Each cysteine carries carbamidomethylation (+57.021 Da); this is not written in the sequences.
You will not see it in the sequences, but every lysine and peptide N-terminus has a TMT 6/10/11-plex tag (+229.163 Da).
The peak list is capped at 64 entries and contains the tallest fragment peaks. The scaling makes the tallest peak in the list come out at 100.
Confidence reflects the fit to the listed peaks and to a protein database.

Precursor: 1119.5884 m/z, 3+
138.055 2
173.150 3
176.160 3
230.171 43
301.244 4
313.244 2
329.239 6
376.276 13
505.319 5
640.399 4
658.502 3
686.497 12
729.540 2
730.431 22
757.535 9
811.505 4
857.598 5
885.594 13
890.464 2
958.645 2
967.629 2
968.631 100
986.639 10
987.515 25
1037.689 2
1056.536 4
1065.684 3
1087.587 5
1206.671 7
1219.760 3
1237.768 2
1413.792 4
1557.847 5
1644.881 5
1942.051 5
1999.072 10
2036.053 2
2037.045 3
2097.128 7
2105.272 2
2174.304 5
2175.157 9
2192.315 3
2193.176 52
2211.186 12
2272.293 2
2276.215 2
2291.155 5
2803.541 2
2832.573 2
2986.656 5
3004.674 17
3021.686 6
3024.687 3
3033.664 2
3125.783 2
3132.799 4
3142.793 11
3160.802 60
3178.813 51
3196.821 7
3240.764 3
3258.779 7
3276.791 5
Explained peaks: 230.171 -> tag ion, 301.244 -> a1, 329.239 -> b1, 376.276 -> y1, 505.319 -> y2, 658.502 -> a2, 686.497 -> b2, 729.540 -> a3, 730.431 -> y4, 757.535 -> b3, 857.598 -> a4, 885.594 -> b4, 890.464 -> y5, 968.631 -> b5-H3PO4, 987.515 -> y6, 1056.536 -> y7-H3PO4, 1065.684 -> b6-H3PO4, 1219.760 -> b8-H3PO4, 1413.792 -> y8-H3PO4, 1557.847 -> y10-H3PO4, 1644.881 -> y11-H3PO4, 1942.051 -> y14-H3PO4, 1999.072 -> y15-H3PO4, 2105.272 -> b15-H3PO4, 2193.176 -> y17-H3PO4, 2291.155 -> y17
Peptide: VKAQT(+79.97)PPGPSLSGSKS(+79.97)PCPQEK (confidence 0.80); else VKAQTPPGPS(+79.97)LSGSKS(+79.97)PCPQEK (confidence 0.15)
The site of the modification is ambiguous.
Protein match: Serine/arginine repetitive matrix protein 2 (SRRM2, Q9UQ35) | Location: 999-1020 | Species: Homo sapiens | Precursor neutral mass: 3355.743 Da

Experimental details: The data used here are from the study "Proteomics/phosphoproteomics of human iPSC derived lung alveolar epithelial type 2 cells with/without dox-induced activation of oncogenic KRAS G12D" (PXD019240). Sampled organism(s): Homo sapiens. Sample details: strain: iPSC line with NKX2-1 GFP and SFTPC tdTomato reporters; material: iPSC-derived alveolar epithelial type 2 cells; genotype: doxycycline-inducible KRAS G12D in AAVS1; extract: phosphopeptide enrichment; tmt mix: doxycycline vs vehicle. Proteins were digested with trypsin. Spectra were acquired on Q Exactive HF-X. Peaks come from MaxQuant's processed lists, in which most multiply charged fragments are given as 1+.